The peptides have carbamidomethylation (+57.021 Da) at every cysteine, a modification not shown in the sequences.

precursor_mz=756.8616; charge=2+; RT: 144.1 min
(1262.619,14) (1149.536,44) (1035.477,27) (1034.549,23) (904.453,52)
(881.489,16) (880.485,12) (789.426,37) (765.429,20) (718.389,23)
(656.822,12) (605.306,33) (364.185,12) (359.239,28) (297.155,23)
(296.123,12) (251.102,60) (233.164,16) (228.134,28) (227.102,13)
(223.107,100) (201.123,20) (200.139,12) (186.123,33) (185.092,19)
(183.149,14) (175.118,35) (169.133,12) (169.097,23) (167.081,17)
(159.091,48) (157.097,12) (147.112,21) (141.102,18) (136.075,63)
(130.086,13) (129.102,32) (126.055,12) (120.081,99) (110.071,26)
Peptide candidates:
* SYLNMDAIMDAIR 99%
PTMs: none
Explained intensity: 48%
Cleavages seen: 8 of 12
Protein: Propionyl-CoA carboxylase alpha chain, mitochondrial (PCCA, A0A671W3Z5)
Protein's organism: Sparus aurata
Measured neutral mass: 1511.709 Da
Peak identities:
(1262.619,14)(y11) (1149.536,44)(y10) (1035.477,27)(?) (1034.549,23)(?) (904.453,52)(y8)
(881.489,16)(?) (880.485,12)(?) (789.426,37)(y7) (765.429,20)(?) (718.389,23)(y6)
(656.822,12)(?) (605.306,33)(y5) (364.185,12)(b3) (359.239,28)(y3) (297.155,23)(?)
(296.123,12)(?) (251.102,60)(b2) (233.164,16)(?) (228.134,28)(int LN) (227.102,13)(?)
(223.107,100)(a2) (201.123,20)(?) (200.139,12)(int LN-28) (186.123,33)(?) (185.092,19)(?)
(183.149,14)(?) (175.118,35)(y1) (169.133,12)(?) (169.097,23)(?) (167.081,17)(?)
(159.091,48)(?) (157.097,12)(?) (147.112,21)(?) (141.102,18)(?) (136.075,63)(Imm-Y)
(130.086,13)(?) (129.102,32)(?) (126.055,12)(?) (120.081,99)(?) (110.071,26)(?)

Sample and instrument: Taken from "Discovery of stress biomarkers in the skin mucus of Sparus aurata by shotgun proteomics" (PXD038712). Sampled organism(s): Sparus aurata. Enzymatic digestion was performed using trypsin. The instrument was Q Exactive.